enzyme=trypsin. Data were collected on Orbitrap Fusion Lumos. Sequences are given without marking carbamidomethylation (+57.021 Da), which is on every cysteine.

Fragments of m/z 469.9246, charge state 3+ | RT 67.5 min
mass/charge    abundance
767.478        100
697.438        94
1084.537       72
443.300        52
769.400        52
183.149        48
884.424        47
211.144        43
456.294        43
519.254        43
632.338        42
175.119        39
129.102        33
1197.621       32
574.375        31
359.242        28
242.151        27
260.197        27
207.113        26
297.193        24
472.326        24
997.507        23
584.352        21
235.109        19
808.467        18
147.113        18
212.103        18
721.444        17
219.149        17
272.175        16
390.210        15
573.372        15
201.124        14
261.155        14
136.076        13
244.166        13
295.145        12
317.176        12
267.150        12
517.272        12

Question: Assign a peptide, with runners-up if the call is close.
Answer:
- PLLSLDHIESQR (0.99)

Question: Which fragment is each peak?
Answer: y1 at 175.119, a2 at 183.149, b2 at 211.144, y3 at 390.210, y4 at 519.254, y5 at 632.338, y6 at 769.400, y7 at 884.424, y8 at 997.507, y9 at 1084.537, y10 at 1197.621

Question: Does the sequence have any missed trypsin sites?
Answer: None present.

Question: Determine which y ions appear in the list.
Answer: y1, y3, y4, y5, y6, y7, y8, y9 and y10.

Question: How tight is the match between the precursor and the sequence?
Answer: We calculate m/z 469.9245, so the error is +0.1 ppm.

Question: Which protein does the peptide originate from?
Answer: NADH dehydrogenase [ubiquinone] 1 alpha subcomplex subunit 6 (g.12955, A0A1B6EMT6, Cuerna arida), residues 17 to 28.